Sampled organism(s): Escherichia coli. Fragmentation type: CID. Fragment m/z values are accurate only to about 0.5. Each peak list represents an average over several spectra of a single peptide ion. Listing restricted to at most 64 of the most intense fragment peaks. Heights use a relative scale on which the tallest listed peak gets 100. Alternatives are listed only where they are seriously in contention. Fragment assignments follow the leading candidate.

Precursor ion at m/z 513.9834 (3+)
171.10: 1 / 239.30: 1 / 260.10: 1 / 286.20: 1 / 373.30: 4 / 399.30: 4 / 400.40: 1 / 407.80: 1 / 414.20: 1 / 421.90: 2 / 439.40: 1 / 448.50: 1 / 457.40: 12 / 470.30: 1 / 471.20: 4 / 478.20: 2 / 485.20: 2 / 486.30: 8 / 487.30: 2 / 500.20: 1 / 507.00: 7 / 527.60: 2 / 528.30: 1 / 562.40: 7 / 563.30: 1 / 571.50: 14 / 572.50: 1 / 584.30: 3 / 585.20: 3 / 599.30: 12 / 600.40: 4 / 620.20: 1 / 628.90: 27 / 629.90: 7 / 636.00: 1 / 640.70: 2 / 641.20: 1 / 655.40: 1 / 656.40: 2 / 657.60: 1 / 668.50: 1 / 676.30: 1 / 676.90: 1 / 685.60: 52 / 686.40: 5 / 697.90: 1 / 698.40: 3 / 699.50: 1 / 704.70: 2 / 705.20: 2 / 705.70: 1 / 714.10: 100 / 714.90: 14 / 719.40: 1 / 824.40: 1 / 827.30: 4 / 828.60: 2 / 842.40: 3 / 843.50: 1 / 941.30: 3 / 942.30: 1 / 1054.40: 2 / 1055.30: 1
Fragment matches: {"373.30": "y3 +LLK", "486.30": "y4 +I", "599.30": "y5 +L", "698.40": "y6 +V", "827.30": "y7 +E", "507.00": "y9^2 +GK", "571.50": "y10^2 +E", "628.90": "y11^2 +D", "685.60": "y12^2 +L", "457.40": "y12^3", "714.10": "y13^2 +G", "399.30": "b4", "842.40": "b8", "941.30": "b9 +V", "471.20": "b9^2", "584.30": "b11^2 +LI", "640.70": "b12^2 +L", "562.40": "y10-H2O^2", "400.40": "b4 M+1", "487.30": "y4 M+1", "600.40": "y5 M+1", "699.50": "y6 M+1", "843.50": "b8 M+1", "942.30": "b9 M+1"}
Candidates, best first:
1. LGLDEGKEVLILLK (confident, 99%)
Formula: C71H126N16O21
Explained intensity: 79%
Backbone bonds with an ion: 11 of 13
Protein's organism: Escherichia coli
Residues the ladder does not order: G6-K7, L13-K14